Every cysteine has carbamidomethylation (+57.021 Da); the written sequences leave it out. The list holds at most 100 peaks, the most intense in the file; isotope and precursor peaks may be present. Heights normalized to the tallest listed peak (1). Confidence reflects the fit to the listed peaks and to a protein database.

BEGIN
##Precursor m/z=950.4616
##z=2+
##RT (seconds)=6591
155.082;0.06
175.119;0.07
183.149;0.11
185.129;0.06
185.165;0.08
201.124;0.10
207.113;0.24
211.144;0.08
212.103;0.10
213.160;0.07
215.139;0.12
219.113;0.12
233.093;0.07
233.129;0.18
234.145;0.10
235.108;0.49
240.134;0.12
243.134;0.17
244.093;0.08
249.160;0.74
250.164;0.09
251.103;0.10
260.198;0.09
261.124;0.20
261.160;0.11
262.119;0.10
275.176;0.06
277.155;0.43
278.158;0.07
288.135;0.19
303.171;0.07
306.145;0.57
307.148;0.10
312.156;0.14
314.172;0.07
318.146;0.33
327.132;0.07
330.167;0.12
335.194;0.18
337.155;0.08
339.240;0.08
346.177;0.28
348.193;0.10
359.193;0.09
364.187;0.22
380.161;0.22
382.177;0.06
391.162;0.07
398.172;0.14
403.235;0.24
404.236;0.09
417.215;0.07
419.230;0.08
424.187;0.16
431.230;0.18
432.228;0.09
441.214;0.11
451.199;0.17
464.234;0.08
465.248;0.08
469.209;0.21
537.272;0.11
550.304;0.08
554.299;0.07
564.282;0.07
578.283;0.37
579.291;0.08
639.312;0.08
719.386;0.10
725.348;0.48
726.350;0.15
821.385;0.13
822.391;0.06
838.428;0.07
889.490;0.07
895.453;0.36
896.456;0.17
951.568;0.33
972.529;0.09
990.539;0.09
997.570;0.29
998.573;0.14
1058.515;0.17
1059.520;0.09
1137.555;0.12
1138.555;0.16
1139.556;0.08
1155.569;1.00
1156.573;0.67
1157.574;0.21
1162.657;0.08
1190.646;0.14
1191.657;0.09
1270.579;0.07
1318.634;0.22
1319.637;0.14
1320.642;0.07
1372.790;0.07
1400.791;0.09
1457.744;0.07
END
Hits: {"LYSFAYPYGIFNETSK": "99%"}
Modified residues: none
Calculated mass: 1898.9091 Da
Protein match: Polysaccharide deacetylase (HMPREF3221_00429, A0A133P8R2)
Species: Fusobacterium nucleatum
Measured neutral mass: 1898.909 Da
Stretches of unproven order: L1-Y2, F4-A5, S15-K16
Explained peaks: [(234.145, "y2"), (249.160, "a2"), (250.164, "a2 13C"), (277.155, "b2"), (278.158, "b2 13C"), (288.135, "internal-SFA-H2O"), (306.145, "internal-SFA"), (307.148, "internal-SFA 13C"), (318.146, "internal-PYG"), (335.194, "y3"), (346.177, "b3-H2O"), (364.187, "b3"), (380.161, "internal-YSF-H2O"), (382.177, "internal-FAY"), (391.162, "internal-FNE"), (398.172, "internal-YSF"), (424.187, "internal-YPY"), (431.230, "internal-PYGI"), (432.228, "internal-GIFN"), (464.234, "y4"), (469.209, "internal-YSFA"), (564.282, "b5-H2O"), (578.283, "y5"), (579.291, "y5 13C"), (725.348, "y6"), (726.350, "y6 13C"), (838.428, "y7"), (895.453, "y8"), (896.456, "y8 13C"), (1058.515, "y9"), (1059.520, "y9 13C"), (1137.555, "y10-H2O"), (1138.555, "y10-H2O 13C"), (1139.556, "y10-H2O 13C2"), (1155.569, "y10"), (1156.573, "y10 13C"), (1157.574, "y10 13C2"), (1318.634, "y11"), (1319.637, "y11 13C"), (1320.642, "y11 13C2")]

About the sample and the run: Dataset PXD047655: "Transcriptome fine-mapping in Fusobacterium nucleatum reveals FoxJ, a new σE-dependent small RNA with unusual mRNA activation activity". Sample origin: Fusobacterium nucleatum subsp. nucleatum ATCC 23726. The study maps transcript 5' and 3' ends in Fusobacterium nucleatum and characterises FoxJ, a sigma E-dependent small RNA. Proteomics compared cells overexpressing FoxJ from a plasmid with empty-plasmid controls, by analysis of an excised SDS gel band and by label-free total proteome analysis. Conditions of this sample: strain: ATCC 23726; material: cells; genome: NZ_CP028109.1. Proteins were digested with trypsin. Spectra were recorded on Orbitrap Fusion using HCD fragmentation.